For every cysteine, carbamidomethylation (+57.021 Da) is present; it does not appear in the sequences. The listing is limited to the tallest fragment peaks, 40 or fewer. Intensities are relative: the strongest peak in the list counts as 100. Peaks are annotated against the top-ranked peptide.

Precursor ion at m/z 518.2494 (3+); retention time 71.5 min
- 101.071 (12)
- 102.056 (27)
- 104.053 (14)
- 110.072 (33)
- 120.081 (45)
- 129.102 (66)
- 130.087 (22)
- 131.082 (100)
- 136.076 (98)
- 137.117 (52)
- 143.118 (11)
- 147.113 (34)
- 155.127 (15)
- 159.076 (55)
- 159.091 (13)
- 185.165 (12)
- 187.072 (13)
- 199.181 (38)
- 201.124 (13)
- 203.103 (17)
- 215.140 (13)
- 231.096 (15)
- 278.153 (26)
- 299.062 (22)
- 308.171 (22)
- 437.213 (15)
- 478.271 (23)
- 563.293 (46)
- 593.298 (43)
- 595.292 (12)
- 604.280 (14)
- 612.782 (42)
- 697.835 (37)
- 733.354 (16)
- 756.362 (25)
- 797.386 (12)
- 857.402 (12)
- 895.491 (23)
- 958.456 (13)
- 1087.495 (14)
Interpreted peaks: 147.11 [y1 +K], 278.15 [y2 +M], 478.27 [y4 +SI], 593.30 [y5 +N[+0.9840]], 756.36 [y6 +Y], 857.40 [y7 +T], 958.46 [y8 +T], 1087.50 [y9 +E], 612.78 [y10^2 +H], 697.84 [y12^2 +GI], 733.35 [y13^2 +A], 159.08 [b2 +SA], 797.39 [b8], 129.10 [y1-H2O], 130.09 [y1-NH3], 131.08 [a2], 201.12 [internal-SI], 203.10 [internal-TT], 231.10 [internal-ET], 308.17 [internal-GIH], 437.21 [internal-GIHE], 102.06 [imm. E], 104.05 [imm. M], 110.07 [imm. H], 136.08 [imm. Y]
Peptide call: SAGIHETTYN[+0.9840]SIMK
Probability: 99%
Chemical formula: C66H105N17O24S; Calculated mass: 1551.7239 Da; Precursor error: +1.6 ppm; Measured neutral mass: 1551.726 Da

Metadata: Sample organism: Homo sapiens. MS2 fragmentation method: HCD.